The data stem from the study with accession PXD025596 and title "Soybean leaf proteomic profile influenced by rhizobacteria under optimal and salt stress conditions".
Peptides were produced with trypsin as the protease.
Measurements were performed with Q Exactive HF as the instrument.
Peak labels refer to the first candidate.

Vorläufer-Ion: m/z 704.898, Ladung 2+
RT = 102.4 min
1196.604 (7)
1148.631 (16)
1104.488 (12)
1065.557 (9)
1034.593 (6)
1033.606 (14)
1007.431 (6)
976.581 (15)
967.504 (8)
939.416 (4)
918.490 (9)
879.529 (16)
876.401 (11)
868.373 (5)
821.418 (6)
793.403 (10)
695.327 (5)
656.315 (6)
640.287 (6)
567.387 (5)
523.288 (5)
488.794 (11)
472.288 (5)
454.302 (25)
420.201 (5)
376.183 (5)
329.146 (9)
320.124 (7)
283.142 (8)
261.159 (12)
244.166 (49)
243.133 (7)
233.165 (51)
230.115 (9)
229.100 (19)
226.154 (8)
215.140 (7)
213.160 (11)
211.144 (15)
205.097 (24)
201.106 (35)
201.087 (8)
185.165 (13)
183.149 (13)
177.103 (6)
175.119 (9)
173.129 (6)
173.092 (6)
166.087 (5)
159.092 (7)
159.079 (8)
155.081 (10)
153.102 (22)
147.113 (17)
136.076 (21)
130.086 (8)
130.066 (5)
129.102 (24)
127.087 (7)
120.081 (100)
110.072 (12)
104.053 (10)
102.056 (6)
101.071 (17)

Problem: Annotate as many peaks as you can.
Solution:
147.113: y1
244.166: y2
454.302: y4
567.387: y5
879.529: y8
976.581: y9
488.794: y9(2+)
1033.606: y10
1148.631: y11
261.159: b2
376.183: b3
129.102: y1-H2O
130.086: y1-NH3
226.154: y2-H2O
233.165: a2
127.087: internal GP-CO
155.081: internal GP
183.149: internal LP-CO
211.144: internal LP
320.124: internal FDG
523.288: internal PPTNL
120.081: imm(F)

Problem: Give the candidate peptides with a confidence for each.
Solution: LFDGPPTNLPLPK - secure, 99%

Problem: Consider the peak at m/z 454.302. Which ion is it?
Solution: mz=454.302; ion=y4; description=the last 4 residues (PLPK), charge 1+

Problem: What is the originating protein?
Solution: MICOS complex subunit MIC10 (LOC100783683, K7KMB3), residues 72 to 84 (not unique: other genes encoding it, 2).